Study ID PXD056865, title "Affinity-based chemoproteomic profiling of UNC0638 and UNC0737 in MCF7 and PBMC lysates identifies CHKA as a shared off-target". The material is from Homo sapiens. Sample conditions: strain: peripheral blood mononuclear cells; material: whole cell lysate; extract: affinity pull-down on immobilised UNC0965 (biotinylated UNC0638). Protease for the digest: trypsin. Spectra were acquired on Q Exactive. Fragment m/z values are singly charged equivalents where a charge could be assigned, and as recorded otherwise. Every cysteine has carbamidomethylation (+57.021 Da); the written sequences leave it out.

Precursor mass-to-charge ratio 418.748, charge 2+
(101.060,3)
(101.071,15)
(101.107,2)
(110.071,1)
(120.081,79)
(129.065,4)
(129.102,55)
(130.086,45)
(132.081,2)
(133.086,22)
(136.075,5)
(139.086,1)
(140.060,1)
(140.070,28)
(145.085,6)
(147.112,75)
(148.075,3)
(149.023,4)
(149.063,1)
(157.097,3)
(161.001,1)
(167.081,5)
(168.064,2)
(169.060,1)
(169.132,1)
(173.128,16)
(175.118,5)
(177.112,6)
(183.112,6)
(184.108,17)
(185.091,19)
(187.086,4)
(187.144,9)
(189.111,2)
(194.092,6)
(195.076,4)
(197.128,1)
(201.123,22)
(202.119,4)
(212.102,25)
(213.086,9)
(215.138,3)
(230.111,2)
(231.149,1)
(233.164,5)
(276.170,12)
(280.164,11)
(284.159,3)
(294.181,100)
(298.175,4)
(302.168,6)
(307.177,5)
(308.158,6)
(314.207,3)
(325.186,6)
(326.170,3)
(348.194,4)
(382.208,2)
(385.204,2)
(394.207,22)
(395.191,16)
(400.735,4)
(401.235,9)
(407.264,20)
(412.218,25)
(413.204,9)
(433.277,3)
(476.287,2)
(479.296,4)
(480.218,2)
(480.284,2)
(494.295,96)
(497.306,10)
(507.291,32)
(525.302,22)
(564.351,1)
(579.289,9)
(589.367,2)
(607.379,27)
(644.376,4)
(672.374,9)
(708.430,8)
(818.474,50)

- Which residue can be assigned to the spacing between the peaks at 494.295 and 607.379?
  The match is leucine or isoleucine (L/I): gap 113.084, residue mass 113.084.

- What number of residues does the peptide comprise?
  The peptide has 7 residues.

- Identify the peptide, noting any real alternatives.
  1. QTISLFK [0.99]

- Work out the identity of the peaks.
  101.071 (a1+), 101.107 (imm(K)), 120.081 (imm(F)), 129.102 (y1-H2O+), 130.086 (y1-NH3+), 147.112 (y1+), 173.128 (int. IS-CO), 183.112 (int. IS-H2O), 187.144 (int. TI-CO), 197.128 (int. TI-H2O), 201.123 (int. IS), 202.119 (a2+), 212.102 (b2-H2O+), 213.086 (b2-NH3+), 215.138 (int. TI), 230.111 (b2+), 276.170 (y2-H2O+), 284.159 (int. TIS-H2O), 294.181 (y2+), 302.168 (int. TIS), 314.207 (int. ISL), 325.186 (b3-H2O+), 326.170 (b3-NH3+), 348.194 (int. SLF), 407.264 (y3+), 412.218 (b4-H2O+), 413.204 (b4-NH3+), 476.287 (y4-H2O+), 494.295 (y4+), 525.302 (b5-H2O+), 589.367 (y5-H2O+), 607.379 (y5+), 672.374 (b6-H2O+), 708.430 (y6+)

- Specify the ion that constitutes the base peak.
  The ion observed at m/z 294.181 is y2+. It represents the last 2 residues (FK), charge 1+.

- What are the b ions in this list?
  b2.

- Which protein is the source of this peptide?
  E3 ubiquitin-protein ligase CBL (CBL, P22681), residues 128 to 134.

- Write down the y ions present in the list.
  y1, y2, y3, y4, y5 and y6.